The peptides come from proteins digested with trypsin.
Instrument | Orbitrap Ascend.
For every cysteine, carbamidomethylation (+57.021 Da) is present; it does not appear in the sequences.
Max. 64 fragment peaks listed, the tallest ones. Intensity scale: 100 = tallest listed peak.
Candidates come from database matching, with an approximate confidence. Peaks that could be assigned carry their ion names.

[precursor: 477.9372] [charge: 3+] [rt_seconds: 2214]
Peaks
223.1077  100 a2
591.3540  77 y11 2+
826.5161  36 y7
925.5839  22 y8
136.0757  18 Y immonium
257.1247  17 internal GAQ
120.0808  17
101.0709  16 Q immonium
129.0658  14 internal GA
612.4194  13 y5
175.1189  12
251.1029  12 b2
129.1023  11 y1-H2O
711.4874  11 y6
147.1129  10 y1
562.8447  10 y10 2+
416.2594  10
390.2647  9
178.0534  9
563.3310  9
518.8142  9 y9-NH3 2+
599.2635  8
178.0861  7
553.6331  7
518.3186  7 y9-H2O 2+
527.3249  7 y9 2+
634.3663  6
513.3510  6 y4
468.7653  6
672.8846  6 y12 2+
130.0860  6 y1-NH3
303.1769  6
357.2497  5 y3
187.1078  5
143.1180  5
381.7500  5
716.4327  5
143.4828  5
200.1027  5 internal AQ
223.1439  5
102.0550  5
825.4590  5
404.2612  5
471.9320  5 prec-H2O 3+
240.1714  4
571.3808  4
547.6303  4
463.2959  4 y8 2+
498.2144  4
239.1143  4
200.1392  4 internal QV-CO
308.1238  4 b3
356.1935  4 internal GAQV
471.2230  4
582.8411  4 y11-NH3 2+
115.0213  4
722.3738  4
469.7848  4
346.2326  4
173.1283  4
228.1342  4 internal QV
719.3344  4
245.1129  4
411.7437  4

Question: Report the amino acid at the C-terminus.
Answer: K = lysine.

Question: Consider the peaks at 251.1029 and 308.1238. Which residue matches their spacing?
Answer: Gap of 57.0209 observed, consistent with residue mass 57.0215 for glycine (G).

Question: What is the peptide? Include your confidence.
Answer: SYGAQVDVVRPLK 99%

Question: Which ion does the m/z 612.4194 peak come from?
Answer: It is y5 at m/z 612.4194: the last 5 residues (VRPLK), charge 1+.

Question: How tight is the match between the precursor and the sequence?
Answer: By calculation the m/z is 477.9367, which means an error of +1.1 ppm.

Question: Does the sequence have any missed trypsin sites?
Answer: No missed sites.